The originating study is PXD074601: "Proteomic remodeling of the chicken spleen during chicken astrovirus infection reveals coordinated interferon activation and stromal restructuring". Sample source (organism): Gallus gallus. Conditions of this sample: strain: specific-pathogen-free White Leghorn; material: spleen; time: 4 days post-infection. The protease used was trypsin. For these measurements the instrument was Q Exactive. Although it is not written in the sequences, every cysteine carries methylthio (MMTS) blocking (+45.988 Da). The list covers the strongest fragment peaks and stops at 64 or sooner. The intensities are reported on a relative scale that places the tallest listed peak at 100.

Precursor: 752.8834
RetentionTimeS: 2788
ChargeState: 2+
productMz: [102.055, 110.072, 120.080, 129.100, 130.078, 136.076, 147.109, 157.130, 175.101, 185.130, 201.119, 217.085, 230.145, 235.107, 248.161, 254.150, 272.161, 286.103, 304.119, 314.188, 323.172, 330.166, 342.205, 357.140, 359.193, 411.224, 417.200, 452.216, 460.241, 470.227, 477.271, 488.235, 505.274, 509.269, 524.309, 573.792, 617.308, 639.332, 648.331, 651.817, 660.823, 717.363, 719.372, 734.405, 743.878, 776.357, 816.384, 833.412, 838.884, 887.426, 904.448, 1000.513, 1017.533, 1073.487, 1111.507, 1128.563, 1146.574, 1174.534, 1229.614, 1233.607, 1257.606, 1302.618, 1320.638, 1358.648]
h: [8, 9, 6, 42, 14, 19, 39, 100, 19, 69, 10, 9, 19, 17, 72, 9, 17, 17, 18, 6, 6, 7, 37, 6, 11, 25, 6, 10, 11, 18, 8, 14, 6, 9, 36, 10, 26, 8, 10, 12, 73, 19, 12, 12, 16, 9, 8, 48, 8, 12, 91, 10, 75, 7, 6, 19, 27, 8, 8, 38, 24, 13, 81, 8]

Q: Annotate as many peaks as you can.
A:
248.161: y2 +TK
648.331: y5 +RDE
719.372: y6 +A
833.412: y7 +N
904.448: y8 +A
1017.533: y9 +L
509.269: y9^2
1146.574: y10 +E
573.792: y10^2
1233.607: y11 +S
617.308: y11^2
1320.638: y12 +S
660.823: y12^2
717.363: y13^2 +L
185.130: b2 +AL
272.161: b3 +S
359.193: b4 +S
488.235: b5 +E
1128.563: b11
1257.606: b12 +E
1358.648: b13 +T
816.384: y7-NH3
887.426: y8-NH3
1000.513: y9-NH3
1302.618: y12-H2O
651.817: y12-H2O^2
254.150: b3-H2O
470.227: b5-H2O
460.241: a5
1229.614: a12
743.878: prec-H2O^2
330.166: internal-SEL
417.200: internal-LSSE
102.055: E immonium

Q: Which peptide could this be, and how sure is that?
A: ALSSELANARDETK (confidence 99%)

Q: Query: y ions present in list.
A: y2, y5, y6, y7, y8, y9, y10, y11, y12 and y13.

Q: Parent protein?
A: Moesin (MSN, A0A1D5NYK7), residues 527 to 540.